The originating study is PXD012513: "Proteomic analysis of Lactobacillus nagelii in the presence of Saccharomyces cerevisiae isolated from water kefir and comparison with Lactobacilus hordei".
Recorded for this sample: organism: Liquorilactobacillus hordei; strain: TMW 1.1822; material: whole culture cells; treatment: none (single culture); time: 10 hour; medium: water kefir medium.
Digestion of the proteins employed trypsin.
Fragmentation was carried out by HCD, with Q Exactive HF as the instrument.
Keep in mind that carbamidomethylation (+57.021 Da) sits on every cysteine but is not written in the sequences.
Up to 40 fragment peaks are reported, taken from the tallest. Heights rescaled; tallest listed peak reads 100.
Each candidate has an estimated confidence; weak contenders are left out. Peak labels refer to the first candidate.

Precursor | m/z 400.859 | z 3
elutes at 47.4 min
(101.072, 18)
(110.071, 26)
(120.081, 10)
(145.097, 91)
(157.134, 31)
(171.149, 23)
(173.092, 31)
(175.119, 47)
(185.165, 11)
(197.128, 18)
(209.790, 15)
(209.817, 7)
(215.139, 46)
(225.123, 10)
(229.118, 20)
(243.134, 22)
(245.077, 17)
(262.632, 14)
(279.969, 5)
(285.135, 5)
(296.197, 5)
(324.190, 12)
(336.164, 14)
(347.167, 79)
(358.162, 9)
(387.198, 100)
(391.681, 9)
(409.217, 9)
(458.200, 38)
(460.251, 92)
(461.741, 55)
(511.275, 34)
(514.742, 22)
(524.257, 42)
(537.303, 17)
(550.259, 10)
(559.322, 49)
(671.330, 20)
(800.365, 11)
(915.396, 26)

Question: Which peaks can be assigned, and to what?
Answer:
110.071 imm(H)
120.081 imm(F)
145.097 a2
173.092 b2
175.119 y1
229.118 ID internal
245.077 DE internal
262.632 y4 2+
285.135 FH internal
336.164 y5 2+
358.162 IDE internal
387.198 y3
391.681 y6-H2O 2+
458.200 y7 2+
514.742 y8 2+
524.257 y4
550.259 y9 2+
671.330 y5
800.365 y6
915.396 y7

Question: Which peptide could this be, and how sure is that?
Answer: TAIDEFHPDR, high